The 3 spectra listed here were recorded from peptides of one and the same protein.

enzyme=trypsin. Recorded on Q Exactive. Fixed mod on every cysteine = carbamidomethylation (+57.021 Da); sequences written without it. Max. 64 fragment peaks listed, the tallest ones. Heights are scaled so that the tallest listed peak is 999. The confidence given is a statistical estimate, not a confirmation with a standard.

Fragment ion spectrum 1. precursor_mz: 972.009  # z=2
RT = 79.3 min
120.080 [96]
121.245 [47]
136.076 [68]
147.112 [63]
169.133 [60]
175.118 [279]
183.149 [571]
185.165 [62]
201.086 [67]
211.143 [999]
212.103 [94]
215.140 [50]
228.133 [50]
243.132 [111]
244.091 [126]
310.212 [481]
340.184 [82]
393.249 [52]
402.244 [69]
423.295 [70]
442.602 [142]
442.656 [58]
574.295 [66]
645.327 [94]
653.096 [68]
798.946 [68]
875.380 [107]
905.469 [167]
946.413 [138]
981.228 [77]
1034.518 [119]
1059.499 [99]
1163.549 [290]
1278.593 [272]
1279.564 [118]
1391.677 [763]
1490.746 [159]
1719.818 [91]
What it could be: {"LEPLVIDEEFINELNR": "99%"}
Peak assignments: 175.118 y1 | 402.244 y3 | 645.327 y5 | 905.469 y7 | 1034.518 y8 | 1163.549 y9 | 1278.593 y10 | 1391.677 y11 | 1490.746 y12 | 243.132 b2 | 340.184 b3 | 215.140 a2 | 310.212 int PLV | 423.295 int PLVI | 120.080 imm. F

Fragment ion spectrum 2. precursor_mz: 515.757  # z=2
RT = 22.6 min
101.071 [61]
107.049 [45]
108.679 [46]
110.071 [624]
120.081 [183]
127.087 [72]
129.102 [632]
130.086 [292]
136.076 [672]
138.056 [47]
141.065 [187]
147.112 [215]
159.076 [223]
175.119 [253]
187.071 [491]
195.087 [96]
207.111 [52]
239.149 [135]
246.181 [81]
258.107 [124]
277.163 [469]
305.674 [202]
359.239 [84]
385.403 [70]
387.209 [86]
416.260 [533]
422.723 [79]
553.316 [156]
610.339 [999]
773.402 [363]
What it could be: {"ADAYGHGAIR": "99%"}
Peak assignments: 175.119 y1 | 359.239 y3 | 416.260 y4 | 553.316 y5 | 277.163 y5^2 | 610.339 y6 | 305.674 y6^2 | 773.402 y7 | 387.209 y7^2 | 422.723 y8^2 | 187.071 b2 | 258.107 b3 | 159.076 a2 | 195.087 int GH | 110.071 imm. H | 136.076 imm. Y

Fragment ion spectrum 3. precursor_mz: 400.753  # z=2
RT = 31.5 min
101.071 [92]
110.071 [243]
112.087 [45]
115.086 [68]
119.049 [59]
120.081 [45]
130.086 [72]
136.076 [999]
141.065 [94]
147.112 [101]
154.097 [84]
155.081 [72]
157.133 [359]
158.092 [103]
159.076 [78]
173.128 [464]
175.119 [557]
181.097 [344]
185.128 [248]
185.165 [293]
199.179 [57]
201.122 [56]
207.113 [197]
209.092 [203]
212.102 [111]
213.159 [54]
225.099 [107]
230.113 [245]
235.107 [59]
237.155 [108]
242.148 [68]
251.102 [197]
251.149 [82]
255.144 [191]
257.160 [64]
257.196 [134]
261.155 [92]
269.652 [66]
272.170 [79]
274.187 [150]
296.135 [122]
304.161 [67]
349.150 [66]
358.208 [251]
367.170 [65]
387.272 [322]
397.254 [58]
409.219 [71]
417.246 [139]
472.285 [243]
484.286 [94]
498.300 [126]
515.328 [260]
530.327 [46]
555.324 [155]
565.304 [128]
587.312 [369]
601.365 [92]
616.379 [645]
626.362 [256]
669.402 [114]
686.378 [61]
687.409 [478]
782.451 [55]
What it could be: {"LATQIVR": "99%"}
Peak assignments: 175.119 y1 | 274.187 y2 | 387.272 y3 | 515.328 y4 | 616.379 y5 | 687.409 y6 | 185.128 b2 | 158.092 y1-NH3 | 257.160 y2-NH3 | 498.300 y4-NH3 | 669.402 y6-H2O | 157.133 a2 | 101.071 imm. Q | 112.087 imm. R-NH3

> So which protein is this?
Alanine racemase (HMPREF9195_02242, A0AA87NPR5, Treponema medium).

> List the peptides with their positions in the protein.
ADAYGHGAIR (39-48), LEPLVIDEEFINELNR (100-115), LATQIVR (147-153).

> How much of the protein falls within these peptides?
In residues: 33 of 377, or 9%.